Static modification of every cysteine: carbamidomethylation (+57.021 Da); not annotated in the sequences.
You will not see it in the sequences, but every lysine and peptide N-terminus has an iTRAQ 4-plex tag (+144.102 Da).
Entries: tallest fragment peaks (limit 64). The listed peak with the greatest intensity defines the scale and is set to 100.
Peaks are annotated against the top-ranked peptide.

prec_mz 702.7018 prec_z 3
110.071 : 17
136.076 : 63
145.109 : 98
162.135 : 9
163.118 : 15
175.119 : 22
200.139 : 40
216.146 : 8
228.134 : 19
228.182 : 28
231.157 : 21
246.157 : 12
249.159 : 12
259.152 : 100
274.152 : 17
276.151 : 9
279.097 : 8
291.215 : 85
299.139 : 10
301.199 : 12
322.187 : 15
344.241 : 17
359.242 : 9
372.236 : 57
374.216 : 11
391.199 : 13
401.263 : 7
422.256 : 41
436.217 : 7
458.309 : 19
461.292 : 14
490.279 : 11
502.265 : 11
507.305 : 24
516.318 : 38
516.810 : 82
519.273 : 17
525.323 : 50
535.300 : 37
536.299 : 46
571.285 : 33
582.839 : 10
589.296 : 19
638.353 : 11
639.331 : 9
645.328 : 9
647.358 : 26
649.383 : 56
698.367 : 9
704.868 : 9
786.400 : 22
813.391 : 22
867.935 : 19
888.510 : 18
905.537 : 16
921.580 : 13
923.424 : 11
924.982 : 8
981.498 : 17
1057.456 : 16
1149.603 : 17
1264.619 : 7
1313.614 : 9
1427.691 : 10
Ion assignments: [(136.076, "immonium Y"), (145.109, "tag ion"), (200.139, "int(LN-CO)"), (228.134, "int(LN)"), (231.157, "a1"), (259.152, "b1"), (279.097, "int(YD)"), (291.215, "y1"), (344.241, "a2"), (372.236, "b2"), (401.263, "int(QK)"), (422.256, "y2"), (461.292, "y5^2+"), (507.305, "a3"), (516.810, "y6-NH3^2+"), (519.273, "y3-NH3"), (525.323, "y6^2+"), (535.300, "b3"), (536.299, "y3"), (582.839, "y7^2+"), (638.353, "y8-H2O^2+"), (647.358, "y8^2+"), (649.383, "y4"), (698.367, "b4"), (704.868, "y9^2+"), (786.400, "y10^2+"), (813.391, "b5"), (867.935, "y11^2+"), (921.580, "y5"), (1057.456, "b7")]
Best match: NLYYDEDQKLNMK (0.99)
Molecular formula: C85[13C]9H148N21[15N]3O28S
Precursor error: +0.3 ppm
Cleavages seen: 12 of 12

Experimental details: The biological material was derived from Mus musculus. Proteolysis was carried out with trypsin. Instrument for these spectra: Q Exactive.